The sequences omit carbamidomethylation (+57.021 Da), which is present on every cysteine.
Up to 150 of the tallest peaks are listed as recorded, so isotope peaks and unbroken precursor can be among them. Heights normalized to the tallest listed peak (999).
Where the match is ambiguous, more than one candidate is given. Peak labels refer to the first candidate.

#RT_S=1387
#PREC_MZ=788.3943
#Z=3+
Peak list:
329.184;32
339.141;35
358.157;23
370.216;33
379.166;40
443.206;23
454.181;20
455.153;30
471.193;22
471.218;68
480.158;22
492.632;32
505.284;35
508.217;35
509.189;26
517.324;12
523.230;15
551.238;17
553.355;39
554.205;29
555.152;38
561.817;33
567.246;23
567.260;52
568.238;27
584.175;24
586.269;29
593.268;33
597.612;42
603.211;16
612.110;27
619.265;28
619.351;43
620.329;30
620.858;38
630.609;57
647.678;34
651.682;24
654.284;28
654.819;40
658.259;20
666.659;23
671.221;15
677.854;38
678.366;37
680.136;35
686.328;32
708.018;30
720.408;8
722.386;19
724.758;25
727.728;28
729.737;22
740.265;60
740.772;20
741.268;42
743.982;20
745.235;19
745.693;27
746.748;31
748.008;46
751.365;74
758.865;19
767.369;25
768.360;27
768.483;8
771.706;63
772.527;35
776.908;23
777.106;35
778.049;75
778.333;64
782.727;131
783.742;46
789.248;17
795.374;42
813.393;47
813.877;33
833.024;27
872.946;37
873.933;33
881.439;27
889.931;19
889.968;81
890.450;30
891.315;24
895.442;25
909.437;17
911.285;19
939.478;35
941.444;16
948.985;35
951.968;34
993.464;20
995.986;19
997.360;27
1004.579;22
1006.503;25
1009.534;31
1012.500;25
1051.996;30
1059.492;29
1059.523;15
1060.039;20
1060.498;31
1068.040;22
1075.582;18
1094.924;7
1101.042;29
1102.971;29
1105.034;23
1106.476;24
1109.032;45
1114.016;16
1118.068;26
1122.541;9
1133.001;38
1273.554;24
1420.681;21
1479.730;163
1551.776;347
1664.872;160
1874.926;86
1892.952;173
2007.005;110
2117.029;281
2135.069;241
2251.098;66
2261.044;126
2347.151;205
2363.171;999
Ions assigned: 553.355: y_5 | 1009.534: y_9 | 505.284: y_9++ | 561.817: y_10++ +L | 1551.776: y_14 | 1664.872: y_15 +L | 889.968: y_16++ +N | 1892.952: y_17 +N | 2007.005: y_18 +N | 2135.069: y_19 +Q | 1068.040: y_19++ | 471.218: b_4 | 813.393: b_14++ | 1059.492: b_19++ | 1109.032: b_20++ +V | 881.439: y_16-NH3++ | 1874.926: y_17-H2O | 2117.029: y_19-H2O | 1059.523: y_19-NH3++ | 567.246: b_5-H2O | 568.238: b_5-NH3 | 795.374: b_7-NH3 | 993.464: b_9-H2O | 329.184: a_3 | 782.727: precursor-NH3+++ | 2363.171: precursor | 471.193: int QNNN
Candidate sequences:
- LDQNNNLAQDDLRDGQHAVVK (99%)
Mass error: -0.6 ppm
Matched intensity: 48%
Taxon: Caulobacter vibrioides
Observed mass: 2362.161 Da

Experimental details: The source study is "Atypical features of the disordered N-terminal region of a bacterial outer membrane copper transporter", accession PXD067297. Sample origin: Caulobacter vibrioides NA1000. The sample: strain: NA1000; medium: PYE. The peptides result from digestion with trypsin. The instrument in this experiment was timsTOF Pro.